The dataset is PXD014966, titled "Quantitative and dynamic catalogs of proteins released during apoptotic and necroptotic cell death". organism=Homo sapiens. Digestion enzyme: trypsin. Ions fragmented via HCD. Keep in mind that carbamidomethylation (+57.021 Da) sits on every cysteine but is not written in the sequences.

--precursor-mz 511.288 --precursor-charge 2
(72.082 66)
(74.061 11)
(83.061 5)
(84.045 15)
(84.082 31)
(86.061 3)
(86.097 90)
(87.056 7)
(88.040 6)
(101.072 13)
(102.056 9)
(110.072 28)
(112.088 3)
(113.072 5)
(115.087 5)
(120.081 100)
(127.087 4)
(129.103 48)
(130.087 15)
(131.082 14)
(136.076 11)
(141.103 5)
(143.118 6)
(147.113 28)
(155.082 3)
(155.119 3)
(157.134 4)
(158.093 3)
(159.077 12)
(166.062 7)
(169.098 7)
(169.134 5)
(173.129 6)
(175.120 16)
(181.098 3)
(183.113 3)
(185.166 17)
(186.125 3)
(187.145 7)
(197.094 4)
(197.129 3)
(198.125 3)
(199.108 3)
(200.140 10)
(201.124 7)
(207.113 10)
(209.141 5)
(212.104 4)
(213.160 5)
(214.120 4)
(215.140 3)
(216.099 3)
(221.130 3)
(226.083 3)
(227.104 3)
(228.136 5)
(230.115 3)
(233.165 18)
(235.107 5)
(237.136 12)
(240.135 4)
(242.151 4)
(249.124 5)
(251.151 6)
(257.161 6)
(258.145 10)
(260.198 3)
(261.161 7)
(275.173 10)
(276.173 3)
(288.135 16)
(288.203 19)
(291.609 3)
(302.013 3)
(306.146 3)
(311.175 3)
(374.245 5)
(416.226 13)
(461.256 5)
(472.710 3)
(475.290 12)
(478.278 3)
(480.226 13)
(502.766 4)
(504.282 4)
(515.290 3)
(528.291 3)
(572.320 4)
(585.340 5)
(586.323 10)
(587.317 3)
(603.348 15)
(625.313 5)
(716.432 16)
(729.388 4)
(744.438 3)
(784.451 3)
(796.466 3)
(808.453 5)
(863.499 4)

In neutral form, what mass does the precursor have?
Subtract 1.00728 from the m/z and multiply the result by 2: 1020.561 Da.

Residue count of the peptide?
The peptide has 9 residues.

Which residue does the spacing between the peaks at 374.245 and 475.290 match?
Peak-to-peak difference 101.045; matches threonine (T), residue mass 101.048.

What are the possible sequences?
1. ASFLQTVQK: very strong, 99%

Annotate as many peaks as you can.
immonium V 72.08 | immonium T 74.06 | immonium Q-17 84.05 | immonium K-17 84.08 | immonium L/I 86.10 | immonium Q 101.07 | immonium F 120.08 | y1-18 129.10 | y1-17 130.09 | a2 131.08 | y1 147.11 | b2 159.08 | int(TV-28) 173.13 | int(TV-18) 183.11 | int(VQ-28) 200.14 | int(TV) 201.12 | int(SF-28) 207.11 | int(QT-18) 212.10 | int(VQ) 228.14 | int(QT) 230.12 | int(FL-28) 233.17 | int(SF) 235.11 | int(LQ) 242.15 | y2-18 257.16 | y2-17 258.15 | int(FL) 261.16 | y2 275.17 | b3-18 288.14 | b3 306.15 | y3 374.25 | y4 475.29 | y5-18 585.34 | y5-17 586.32 | y5 603.35 | y6 716.43 | b7-18 729.39 | y7 863.50

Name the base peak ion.
The peak at m/z 120.081 is the ion immonium F, which here means the immonium ion of phenylalanine.

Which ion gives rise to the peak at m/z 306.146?
You are looking at b3 at m/z 306.146, which corresponds to the first 3 residues (ASF), charge 1+.

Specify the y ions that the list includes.
y1, y2, y3, y4, y5, y6 and y7.

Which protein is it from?
Evolutionarily conserved signaling intermediate in Toll pathway, mitochondrial (ECSIT, Q9BQ95), residues 87 to 95.